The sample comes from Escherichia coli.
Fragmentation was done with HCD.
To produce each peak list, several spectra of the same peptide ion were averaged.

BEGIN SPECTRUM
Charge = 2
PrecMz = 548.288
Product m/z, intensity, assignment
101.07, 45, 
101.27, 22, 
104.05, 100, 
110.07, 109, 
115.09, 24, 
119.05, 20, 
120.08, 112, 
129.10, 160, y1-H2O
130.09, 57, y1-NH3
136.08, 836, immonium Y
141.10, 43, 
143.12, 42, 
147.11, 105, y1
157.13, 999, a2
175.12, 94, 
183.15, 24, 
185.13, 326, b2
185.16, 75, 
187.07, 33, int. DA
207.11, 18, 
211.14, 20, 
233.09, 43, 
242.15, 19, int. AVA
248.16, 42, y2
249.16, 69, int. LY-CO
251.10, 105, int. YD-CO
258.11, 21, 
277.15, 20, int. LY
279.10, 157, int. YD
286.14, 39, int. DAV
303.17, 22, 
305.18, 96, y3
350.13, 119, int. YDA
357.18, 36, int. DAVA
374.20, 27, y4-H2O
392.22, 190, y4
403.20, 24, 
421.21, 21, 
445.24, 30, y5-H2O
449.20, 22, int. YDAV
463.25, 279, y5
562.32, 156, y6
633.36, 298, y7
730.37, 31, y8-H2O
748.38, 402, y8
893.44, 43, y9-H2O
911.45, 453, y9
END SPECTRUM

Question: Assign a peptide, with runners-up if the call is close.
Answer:
- ALYDAVASGTK (99%)